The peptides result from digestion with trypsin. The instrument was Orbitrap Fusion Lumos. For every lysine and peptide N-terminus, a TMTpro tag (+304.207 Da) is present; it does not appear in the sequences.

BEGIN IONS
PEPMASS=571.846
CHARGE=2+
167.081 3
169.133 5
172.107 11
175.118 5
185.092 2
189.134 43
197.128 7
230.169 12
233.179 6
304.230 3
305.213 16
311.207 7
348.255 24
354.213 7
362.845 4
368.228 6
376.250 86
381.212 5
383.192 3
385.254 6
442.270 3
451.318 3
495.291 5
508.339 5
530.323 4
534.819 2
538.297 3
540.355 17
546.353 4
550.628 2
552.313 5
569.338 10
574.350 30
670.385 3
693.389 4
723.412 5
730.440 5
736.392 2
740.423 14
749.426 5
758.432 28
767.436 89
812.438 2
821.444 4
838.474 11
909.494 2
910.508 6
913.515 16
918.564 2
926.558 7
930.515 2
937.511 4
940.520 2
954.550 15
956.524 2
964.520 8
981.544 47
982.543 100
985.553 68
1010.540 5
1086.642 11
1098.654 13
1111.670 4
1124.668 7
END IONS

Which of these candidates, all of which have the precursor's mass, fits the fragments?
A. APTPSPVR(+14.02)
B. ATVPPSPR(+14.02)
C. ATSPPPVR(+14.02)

Final answer: A, APTPSPVR(+14.02). How many b and y ions does each candidate match? 9 for A, 4 for B and 6 for C.

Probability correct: 0.90
Fragment matches: 167.08 (internal PS-H2O), 169.13 (internal PV-CO), 172.11 (y1-NH3), 185.09 (internal PS), 189.13 (y1), 197.13 (internal PV), 305.21 (tag ion), 348.26 (a1), 368.23 (y3-NH3), 376.25 (b1), 381.21 (internal PSPV), 383.19 (internal PTPS), 385.25 (y3), 546.35 (a3), 552.31 (y5-NH3), 569.34 (y5), 574.35 (b3), 670.39 (y6), 730.44 (a5), 740.42 (b5-H2O), 749.43 (y7-H2O), 758.43 (b5), 767.44 (y7), 926.56 (a7), 954.55 (b7)